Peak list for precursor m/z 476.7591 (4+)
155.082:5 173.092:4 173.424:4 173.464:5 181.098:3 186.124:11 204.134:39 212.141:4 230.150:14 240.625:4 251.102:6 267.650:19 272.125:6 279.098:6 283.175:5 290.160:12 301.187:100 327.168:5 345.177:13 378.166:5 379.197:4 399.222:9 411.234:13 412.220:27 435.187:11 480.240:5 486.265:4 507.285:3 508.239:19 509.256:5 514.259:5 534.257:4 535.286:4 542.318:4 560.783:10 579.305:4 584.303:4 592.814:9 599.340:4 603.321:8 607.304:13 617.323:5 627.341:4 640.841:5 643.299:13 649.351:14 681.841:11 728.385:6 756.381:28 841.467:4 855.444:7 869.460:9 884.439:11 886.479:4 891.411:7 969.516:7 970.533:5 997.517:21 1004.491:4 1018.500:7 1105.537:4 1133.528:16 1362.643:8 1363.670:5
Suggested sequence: TKDYVIDREIEIQPGK
ID confidence: 99%
Competing matches: nothing close
Mods: none
Precursor mass error: +1.2 ppm
Explained intensity: 55%
Bond coverage: 10 of 15
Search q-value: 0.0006
Residues whose order the peaks leave open: T1-K2, D7-E9, I12-Q13, G15-K16
Fragment assignments: PG internal at 155.082; b3(2+) at 173.092; y2-18 at 186.124; y2 at 204.134; b2-18 at 212.141; b2 at 230.150; DY-28 internal at 251.102; DY internal at 279.098; y3-18 at 283.175; y3 at 301.187; b3-18 at 327.168; b3 at 345.177; DYV internal at 378.166; y4-18 at 411.234; y4-17 at 412.220; b4 at 508.239; IDRE internal at 514.259; b13(3+) at 535.286; b9(2+) at 560.783; y10-17(2+) at 584.303; y10(2+) at 592.814; b5 at 607.304; b10(2+) at 617.323; y11-17(2+) at 640.841; y11(2+) at 649.351; b11(2+) at 681.841

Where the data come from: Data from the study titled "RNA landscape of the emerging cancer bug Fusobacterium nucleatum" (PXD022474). Sampled organism(s): Fusobacterium nucleatum subsp. nucleatum ATCC 23726. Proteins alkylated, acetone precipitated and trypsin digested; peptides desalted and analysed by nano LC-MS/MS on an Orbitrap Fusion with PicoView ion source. Sample details: strain: ATCC 23726. The proteins underwent trypsin digestion. Mass spectrometer Orbitrap Fusion, fragmentation HCD.